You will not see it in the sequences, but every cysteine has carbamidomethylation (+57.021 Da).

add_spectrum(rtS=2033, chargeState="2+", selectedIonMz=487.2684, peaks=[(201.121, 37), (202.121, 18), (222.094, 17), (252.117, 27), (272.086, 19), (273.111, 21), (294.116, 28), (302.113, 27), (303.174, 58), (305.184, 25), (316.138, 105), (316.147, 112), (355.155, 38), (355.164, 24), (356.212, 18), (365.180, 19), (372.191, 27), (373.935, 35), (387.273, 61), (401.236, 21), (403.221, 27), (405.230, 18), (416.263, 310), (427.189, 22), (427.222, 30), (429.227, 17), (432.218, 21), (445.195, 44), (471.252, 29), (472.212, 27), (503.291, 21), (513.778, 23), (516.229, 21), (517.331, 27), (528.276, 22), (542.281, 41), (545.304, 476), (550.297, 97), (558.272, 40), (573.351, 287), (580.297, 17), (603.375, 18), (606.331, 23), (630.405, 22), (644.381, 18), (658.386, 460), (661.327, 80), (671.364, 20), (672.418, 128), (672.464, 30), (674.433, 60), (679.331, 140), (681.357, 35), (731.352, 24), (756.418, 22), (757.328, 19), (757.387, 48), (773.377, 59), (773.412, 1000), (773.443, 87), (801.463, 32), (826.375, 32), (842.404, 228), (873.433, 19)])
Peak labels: 201.121 b2, 303.174 y3, 316.147 b3, 401.236 a4, 416.263 y4, 429.227 b4, 528.276 y5-NH3, 545.304 y5, 558.272 b5, 658.386 y6, 671.364 b6, 773.412 y7
Peptide: SLDLELAGR
Match confidence: confident, 99%
Other contenders: none found
Modified residues: none
Mass error: -1.8 ppm
Share of listed intensity explained: 52%
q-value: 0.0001
Protein: TonB-dependent receptor (CCNA_02910, A0A0H3CBS1)
Residues: 606-614
Observed mass: 972.522 Da
Residues the ladder does not order: S1-L2, A7-R9

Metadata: The specimen is from Caulobacter vibrioides NA1000. For digestion, trypsin was used. The instrument in this experiment was timsTOF Pro.